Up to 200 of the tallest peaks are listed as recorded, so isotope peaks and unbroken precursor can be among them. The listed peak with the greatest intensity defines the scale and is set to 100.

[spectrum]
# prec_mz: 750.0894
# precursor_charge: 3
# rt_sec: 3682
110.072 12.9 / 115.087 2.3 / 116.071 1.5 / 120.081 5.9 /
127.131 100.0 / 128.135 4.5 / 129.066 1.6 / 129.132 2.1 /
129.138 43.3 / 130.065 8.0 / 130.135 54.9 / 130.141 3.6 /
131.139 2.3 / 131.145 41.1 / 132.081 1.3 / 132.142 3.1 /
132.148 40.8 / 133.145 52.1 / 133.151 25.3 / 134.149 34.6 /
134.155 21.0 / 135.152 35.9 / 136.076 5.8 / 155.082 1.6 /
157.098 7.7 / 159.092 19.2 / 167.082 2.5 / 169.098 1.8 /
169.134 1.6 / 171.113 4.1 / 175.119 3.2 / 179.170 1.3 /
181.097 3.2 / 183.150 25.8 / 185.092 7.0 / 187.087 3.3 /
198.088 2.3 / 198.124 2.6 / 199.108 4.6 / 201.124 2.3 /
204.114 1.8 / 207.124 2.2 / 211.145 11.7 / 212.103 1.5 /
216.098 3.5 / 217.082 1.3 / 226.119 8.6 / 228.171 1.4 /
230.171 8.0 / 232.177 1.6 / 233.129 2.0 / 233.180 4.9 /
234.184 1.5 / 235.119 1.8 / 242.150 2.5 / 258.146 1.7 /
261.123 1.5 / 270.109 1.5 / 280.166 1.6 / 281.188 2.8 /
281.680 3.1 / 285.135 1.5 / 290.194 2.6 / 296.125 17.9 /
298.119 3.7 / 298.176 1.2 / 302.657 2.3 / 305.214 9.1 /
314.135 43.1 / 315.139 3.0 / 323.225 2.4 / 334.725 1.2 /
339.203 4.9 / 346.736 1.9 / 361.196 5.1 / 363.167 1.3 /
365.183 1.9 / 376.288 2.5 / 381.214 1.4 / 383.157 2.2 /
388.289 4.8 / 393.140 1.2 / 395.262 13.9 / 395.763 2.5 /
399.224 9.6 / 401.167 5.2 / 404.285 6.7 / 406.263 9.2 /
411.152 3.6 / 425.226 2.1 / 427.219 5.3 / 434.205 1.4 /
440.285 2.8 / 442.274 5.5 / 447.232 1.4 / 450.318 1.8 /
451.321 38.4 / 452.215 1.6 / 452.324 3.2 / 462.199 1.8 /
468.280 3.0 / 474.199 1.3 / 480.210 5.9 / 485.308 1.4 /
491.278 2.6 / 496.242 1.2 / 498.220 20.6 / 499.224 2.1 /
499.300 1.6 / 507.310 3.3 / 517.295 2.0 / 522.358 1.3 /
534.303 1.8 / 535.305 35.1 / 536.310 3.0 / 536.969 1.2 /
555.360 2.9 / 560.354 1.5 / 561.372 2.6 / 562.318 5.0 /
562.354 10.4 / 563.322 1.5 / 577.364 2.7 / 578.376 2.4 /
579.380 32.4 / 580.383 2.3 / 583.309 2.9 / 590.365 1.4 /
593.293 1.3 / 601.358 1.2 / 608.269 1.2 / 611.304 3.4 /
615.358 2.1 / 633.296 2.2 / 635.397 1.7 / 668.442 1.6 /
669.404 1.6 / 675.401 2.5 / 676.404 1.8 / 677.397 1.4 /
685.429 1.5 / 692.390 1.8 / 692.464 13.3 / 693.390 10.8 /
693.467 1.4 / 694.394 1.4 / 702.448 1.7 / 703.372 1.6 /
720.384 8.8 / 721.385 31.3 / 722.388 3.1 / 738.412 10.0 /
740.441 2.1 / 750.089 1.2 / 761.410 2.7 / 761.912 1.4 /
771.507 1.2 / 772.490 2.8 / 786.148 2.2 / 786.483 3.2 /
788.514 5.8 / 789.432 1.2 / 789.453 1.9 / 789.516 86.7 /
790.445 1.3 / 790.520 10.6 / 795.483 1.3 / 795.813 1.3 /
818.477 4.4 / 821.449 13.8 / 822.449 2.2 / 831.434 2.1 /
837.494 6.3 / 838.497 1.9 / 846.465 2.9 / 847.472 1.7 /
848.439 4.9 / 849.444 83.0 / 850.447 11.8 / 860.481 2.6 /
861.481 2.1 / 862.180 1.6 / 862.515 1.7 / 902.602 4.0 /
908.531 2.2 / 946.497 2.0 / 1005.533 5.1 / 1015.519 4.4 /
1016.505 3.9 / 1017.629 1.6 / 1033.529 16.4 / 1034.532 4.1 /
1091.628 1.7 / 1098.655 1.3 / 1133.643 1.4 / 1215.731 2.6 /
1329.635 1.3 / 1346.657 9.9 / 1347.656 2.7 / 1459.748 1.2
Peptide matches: {"[TMTpro]-TEWQPSPTDIPLQK[TMTpro]": "high"}
Mods: a TMTpro tag on the N-terminus and a TMTpro tag on K14 | Elemental formula: C90[13C]14H164N20[15N]4O30 | Theoretical neutral mass: 2247.2396 Da | Error: +3.0 ppm | Intensity explained: 79% | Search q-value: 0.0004 | Protein: Ankyrin-2 (Ank2, Q8C8R3) | Residues: 3310-3323 | Species: Mus musculus | Precursor neutral mass: 2247.246 Da | Residues the ladder does not order: P7-T8
Fragment annotation: 127.131 (reporter ion) | 128.135 (reporter ion) | 129.132 (reporter ion) | 129.138 (reporter ion) | 130.135 (reporter ion) | 130.141 (reporter ion) | 131.139 (reporter ion) | 131.145 (reporter ion) | 132.142 (reporter ion) | 132.148 (reporter ion) | 133.145 (reporter ion) | 133.151 (reporter ion) | 134.149 (reporter ion) | 134.155 (reporter ion) | 135.152 (reporter ion) | 157.098 (PS-CO internal) | 159.092 (imm(W)) | 167.082 (PS-H2O internal) | 171.113 (PT-CO internal) | 181.097 (PT-H2O internal) | 183.150 (IP-CO internal) | 185.092 (PS internal) | 198.124 (QP-CO internal) | 199.108 (PT internal) | 211.145 (IP internal) | 217.082 (TD internal) | 226.119 (QP internal) | 242.150 (LQ internal) | 281.680 (y2-NH3^2) | 290.194 (y2^2) | 296.125 (PTD-H2O internal) | 305.214 (tag ion) | 314.135 (PTD internal) | 315.139 (PTD internal iso1) | 339.203 (PLQ internal) | 346.736 (y3^2) | 395.262 (y4^2) | 395.763 (y4^2 iso1) | 401.167 (SPTD internal) | 406.263 (b1) | 427.219 (PTDI internal) | 451.321 (y1) | 452.324 (y1 iso1) | 498.220 (PSPTD internal) | 499.224 (PSPTD internal iso1) | 507.310 (a2) | 517.295 (b2-H2O) | 535.305 (b2) | 536.310 (b2 iso1) | 561.372 (y2-H2O) | 562.354 (y2-NH3) | 579.380 (y2) | 580.383 (y2 iso1) | 611.304 (PSPTDI internal) | 692.464 (y3) | 693.390 (a3) | 693.467 (y3 iso1) | 694.394 (a3 iso1) | 703.372 (b3-H2O) | 721.385 (b3) | 722.388 (b3 iso1) | 750.089 (precursor^3) | 771.507 (y4-H2O) | 772.490 (y4-NH3) | 789.516 (y4) | 790.520 (y4 iso1) | 821.449 (a4) | 822.449 (a4 iso1) | 831.434 (b4-H2O) | 849.444 (b4) | 850.447 (b4 iso1) | 902.602 (y5) | 946.497 (b5) | 1005.533 (a6) | 1015.519 (b6-H2O) | 1016.505 (b6-NH3) | 1017.629 (y6) | 1033.529 (b6) | 1034.532 (b6 iso1) | 1215.731 (y8) | 1329.635 (b9-NH3) | 1346.657 (b9) | 1347.656 (b9 iso1) | 1459.748 (b10)

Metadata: Sample from Mus musculus. Conditions of this sample: material: whole brain. Cleaved with trypsin. MS/MS on Q Exactive HF-X, fragmentation by HCD.